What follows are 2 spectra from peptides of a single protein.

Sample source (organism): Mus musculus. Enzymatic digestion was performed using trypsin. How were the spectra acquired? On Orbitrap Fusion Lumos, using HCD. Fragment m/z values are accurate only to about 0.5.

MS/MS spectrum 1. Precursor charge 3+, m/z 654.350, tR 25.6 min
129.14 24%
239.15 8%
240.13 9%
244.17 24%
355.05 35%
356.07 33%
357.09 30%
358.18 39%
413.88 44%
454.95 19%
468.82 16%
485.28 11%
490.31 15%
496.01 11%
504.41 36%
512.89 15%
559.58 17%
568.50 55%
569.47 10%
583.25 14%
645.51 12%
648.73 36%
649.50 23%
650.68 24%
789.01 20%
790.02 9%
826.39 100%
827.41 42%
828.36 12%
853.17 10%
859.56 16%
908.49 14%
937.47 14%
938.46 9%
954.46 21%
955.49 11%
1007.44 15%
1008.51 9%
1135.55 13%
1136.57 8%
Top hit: KQKPPEAEVQPEDGALPK
Estimated confidence: 99%
Fragment ions: b2++ or y1-H2O 129.14; b2-H2O 239.15; b2-NH3 240.13; y2 244.17; b6++ 355.05; y8++ 413.88; b8++ 454.95; y9-H2O++ 468.82; y5 485.28; b9++ 504.41; b10++ 568.50; y15++ 789.01; y8 826.39; y8 iso1 827.41; y16++ 853.17; b16++ 859.56; b8 908.49; y9-NH3 937.47; y9-NH3 iso1 938.46; y9 954.46; y9 iso1 955.49; b9 1007.44; b9 iso1 1008.51; b10 1135.55; b10 iso1 1136.57

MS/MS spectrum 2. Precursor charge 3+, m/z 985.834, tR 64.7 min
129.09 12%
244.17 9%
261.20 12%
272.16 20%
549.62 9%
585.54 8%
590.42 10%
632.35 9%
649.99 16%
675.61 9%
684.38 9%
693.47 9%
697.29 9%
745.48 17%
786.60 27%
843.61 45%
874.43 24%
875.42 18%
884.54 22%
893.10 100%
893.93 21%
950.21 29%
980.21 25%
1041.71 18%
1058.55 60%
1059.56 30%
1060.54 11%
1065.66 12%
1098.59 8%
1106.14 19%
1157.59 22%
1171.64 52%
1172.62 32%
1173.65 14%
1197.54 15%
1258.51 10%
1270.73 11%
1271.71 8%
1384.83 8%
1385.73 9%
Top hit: KSQESHISNSVTSGENVIAIELELENK
Estimated confidence: 99%
Fragment ions: y1-H2O 129.09; y2-NH3 244.17; y2 261.20; b10++ 549.62; y5 632.35; b12++ 649.99; b13-H2O++ 684.38; b13++ 693.47; b6 697.29; y6 745.48; b15++ 786.60; b16++ 843.61; y7 874.43; b17++ 893.10; p-H2O+++ 980.21; b20++ 1041.71; y9 1058.55; y9 iso1 1059.56; b10 1098.59; b21++ 1106.14; y10 1171.64; y10 iso1 1172.62; b11 1197.54; y11 1270.73; y11 iso1 1271.71; y12 1384.83; b13 1385.73

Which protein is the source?
A-kinase anchor protein 5 (Akap5, D3YVF0).

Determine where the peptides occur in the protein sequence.
KQKPPEAEVQPEDGALPK (95-112), KSQESHISNSVTSGENVIAIELELENK (186-212).

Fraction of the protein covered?
Out of 745 residues, 45; that is 6%.